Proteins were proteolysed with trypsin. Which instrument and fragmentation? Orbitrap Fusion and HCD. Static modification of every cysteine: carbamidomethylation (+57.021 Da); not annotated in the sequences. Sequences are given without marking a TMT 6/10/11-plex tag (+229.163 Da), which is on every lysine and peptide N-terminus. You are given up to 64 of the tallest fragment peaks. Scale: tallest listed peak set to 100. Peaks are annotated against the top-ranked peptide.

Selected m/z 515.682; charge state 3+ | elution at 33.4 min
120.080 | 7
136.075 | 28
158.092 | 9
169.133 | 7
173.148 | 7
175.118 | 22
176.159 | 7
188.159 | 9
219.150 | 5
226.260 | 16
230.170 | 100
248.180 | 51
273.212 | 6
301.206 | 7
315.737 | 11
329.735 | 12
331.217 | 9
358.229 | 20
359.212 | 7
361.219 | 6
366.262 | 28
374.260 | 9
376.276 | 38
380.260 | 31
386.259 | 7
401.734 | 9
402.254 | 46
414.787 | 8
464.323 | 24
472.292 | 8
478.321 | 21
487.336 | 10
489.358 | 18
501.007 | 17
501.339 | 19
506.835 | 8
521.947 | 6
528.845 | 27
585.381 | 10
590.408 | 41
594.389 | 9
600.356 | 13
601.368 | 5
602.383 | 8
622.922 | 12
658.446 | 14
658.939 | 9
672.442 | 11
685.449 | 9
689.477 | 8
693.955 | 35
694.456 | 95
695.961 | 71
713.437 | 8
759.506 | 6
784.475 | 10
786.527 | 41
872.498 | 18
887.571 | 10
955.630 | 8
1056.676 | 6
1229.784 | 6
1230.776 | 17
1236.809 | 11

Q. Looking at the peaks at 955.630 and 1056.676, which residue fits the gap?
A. Observed 101.046, residue mass 101.048, matched to threonine (T).

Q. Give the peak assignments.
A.
ion	m/z
y1	376.276
y2	489.358
y3	590.408
y4	689.477
y5	786.527
y6	887.571
y7^2+	622.922
b1	301.206
b2^2+	329.735
b3	759.506
b3^2+	380.260
b5	955.630
b5^2+	478.321
b6	1056.676
b6^2+	528.845
b7^2+	585.381
y4-NH3	672.442
a1	273.212
tag ion	230.170

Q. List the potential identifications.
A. AKTPVTLK
Confidence: 99%